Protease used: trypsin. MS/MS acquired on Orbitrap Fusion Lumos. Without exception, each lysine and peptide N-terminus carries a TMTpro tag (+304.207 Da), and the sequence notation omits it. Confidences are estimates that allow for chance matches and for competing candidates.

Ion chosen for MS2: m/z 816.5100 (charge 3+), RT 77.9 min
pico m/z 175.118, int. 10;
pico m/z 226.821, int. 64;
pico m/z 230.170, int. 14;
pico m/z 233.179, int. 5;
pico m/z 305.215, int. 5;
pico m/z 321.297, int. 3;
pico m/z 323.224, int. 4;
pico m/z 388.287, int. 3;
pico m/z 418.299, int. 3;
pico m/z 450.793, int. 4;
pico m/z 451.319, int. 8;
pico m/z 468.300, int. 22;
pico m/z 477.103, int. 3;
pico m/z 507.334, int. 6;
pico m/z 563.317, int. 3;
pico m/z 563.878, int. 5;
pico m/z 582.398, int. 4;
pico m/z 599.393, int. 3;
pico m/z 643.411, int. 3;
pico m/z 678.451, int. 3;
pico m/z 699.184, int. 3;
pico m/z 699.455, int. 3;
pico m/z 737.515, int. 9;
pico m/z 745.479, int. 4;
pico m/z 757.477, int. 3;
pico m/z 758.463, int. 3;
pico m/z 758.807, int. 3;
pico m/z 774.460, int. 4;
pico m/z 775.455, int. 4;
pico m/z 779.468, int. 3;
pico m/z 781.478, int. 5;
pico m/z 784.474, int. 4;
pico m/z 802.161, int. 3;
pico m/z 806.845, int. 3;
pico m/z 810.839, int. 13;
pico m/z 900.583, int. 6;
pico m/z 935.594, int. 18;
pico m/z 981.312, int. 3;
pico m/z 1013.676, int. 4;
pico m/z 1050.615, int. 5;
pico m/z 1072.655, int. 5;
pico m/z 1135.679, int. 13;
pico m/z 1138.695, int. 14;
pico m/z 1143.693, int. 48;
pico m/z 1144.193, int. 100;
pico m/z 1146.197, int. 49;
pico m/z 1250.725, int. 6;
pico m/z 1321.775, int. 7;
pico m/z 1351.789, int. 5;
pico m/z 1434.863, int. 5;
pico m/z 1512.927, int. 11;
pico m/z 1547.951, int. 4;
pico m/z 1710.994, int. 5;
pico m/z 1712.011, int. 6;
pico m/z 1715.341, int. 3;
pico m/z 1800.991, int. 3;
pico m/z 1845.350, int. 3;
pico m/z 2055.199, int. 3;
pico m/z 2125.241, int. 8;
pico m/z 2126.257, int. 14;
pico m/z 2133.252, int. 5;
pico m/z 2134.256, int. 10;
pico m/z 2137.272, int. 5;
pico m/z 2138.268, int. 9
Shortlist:
#1 KYLLASLDQSLKR (confidence 75%)
#2 KYLIASLDQSLKR (confidence 25%)
The sequence fits with Ile and with Leu.
Neutral mass: 2446.508 Da
Assigned peaks (best match):
- 175.118: y1
- 935.594: y5
- 468.300: y5²⁺
- 1050.615: y6
- 1250.725: y8
- 1321.775: y9
- 1434.863: y10
- 1547.951: y11
- 1710.994: y12
- 737.515: b1
- 900.583: b2
- 450.793: b2²⁺
- 1013.676: b3
- 507.334: b3²⁺
- 563.878: b4²⁺
- 599.393: b5²⁺
- 699.455: b7²⁺
- 1512.927: b8
- 810.839: parent-NH3³⁺
- 305.215: tag ion
- 1712.011: y12 isotope